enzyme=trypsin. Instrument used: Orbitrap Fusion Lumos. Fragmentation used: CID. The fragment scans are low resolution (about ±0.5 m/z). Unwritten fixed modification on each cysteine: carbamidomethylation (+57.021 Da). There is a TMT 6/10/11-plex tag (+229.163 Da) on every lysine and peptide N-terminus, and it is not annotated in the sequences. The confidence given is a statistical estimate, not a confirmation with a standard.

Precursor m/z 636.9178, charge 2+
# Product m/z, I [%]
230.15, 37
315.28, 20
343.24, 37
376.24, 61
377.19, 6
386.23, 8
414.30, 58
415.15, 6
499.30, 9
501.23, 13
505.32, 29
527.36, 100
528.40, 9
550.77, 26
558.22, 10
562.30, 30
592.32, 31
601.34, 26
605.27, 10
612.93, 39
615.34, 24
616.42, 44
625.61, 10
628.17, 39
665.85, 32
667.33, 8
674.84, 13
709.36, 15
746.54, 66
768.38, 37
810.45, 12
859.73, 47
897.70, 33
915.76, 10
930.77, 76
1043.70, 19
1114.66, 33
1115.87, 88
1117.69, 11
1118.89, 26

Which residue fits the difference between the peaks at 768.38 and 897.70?
gap=129.32; residue=glutamate (E); residue mass=129.04

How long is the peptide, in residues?
Residue count: 7.

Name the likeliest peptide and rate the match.
1) LALIQEK - 98%

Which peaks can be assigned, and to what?
315.28 -> a1, 343.24 -> b1, 376.24 -> y1, 377.19 -> y1 iso1, 386.23 -> a2, 414.30 -> b2, 415.15 -> b2 iso1, 499.30 -> a3, 505.32 -> y2, 527.36 -> b3, 528.40 -> b3 iso1, 615.34 -> y3-H2O, 628.17 -> parent-H2O++, 746.54 -> y4, 768.38 -> b5, 859.73 -> y5, 897.70 -> b6, 930.77 -> y6

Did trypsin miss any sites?
No site was missed.

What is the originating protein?
Glutathione S-transferase A2 (GSTA2, P09210), residues 121 to 127.